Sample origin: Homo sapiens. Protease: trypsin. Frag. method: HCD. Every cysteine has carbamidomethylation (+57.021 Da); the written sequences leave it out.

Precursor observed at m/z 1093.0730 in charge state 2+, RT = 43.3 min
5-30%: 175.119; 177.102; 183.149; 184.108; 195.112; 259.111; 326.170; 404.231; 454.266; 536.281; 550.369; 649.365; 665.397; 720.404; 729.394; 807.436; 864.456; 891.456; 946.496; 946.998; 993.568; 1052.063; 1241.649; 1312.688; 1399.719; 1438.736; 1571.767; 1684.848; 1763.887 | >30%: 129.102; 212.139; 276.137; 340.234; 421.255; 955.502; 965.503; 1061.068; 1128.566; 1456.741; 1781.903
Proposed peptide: KM[Oxidation]KPLDGSALYTGSALDFVR
Est. probability: 99%
Lower-ranked matches: none in contention
Mods: oxidation on M2 | Formula: C97H157N25O30S | Calculated mass: 2184.1249 Da | Mass error: +3.0 ppm | Share of listed intensity explained: 91% | Backbone bonds with an ion: 17 of 19 | Precursor neutral mass: 2184.131 Da | Residues the ladder does not order: K1-M2, F18-V19
Peak assignments: 175.12: y1, 421.26: y3, 536.28: y4, 649.37: y5, 720.40: y6, 807.44: y7, 864.46: y8, 965.50: y9, 1128.57: y10, 1241.65: y11, 1312.69: y12, 1399.72: y13, 1456.74: y14, 1571.77: y15, 1684.85: y16, 1781.90: y17, 891.46: y17^2, 955.50: y18^2, 276.14: b2, 404.23: b3, 729.39: b6, 1438.74: y14-18, 1763.89: y17-18, 946.50: y18-18^2, 947.00: y18-17^2, 212.14: b2-64, 259.11: b2-17, 340.23: b3-64, 550.37: b5-64, 665.40: b6-64, 993.57: b10-64, 1061.07: prec-64^2, 326.17: int. PLD, 454.27: int. KPLD